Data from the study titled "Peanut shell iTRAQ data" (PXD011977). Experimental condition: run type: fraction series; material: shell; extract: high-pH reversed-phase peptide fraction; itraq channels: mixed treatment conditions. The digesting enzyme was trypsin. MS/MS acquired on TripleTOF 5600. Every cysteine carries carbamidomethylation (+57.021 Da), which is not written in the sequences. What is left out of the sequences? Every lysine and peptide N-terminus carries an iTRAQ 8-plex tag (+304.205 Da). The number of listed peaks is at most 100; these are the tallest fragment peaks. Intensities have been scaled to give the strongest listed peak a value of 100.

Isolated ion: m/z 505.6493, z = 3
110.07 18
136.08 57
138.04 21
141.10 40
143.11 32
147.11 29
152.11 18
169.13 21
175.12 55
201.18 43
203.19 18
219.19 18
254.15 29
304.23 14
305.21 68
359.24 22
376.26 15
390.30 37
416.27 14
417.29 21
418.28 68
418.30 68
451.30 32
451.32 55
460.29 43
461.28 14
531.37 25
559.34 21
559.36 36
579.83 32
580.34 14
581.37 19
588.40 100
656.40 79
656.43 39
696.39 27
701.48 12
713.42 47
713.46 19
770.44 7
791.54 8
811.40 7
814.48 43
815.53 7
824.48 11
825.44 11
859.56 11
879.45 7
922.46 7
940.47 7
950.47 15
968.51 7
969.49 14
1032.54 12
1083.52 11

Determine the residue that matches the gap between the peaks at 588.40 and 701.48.
The spacing comes out at 113.08. That corresponds to leucine or isoleucine (L/I), residue mass 113.08.

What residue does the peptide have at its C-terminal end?
R (arginine).

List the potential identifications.
IIGLTGPVTAIR - 99%

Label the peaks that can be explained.
175.12 → y(1)
254.15 → GPV internal
305.21 → tag ion
359.24 → y(3)
390.30 → a(1)
418.30 → b(1)
460.29 → y(4)
559.36 → y(5)
588.40 → b(3)
656.40 → y(6)
696.39 → y(7)-17
701.48 → b(4)
713.42 → y(7)
814.48 → y(8)
859.56 → b(6)

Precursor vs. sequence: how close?
The theoretical value, m/z 505.6572, yields a relative error of -15.7 ppm.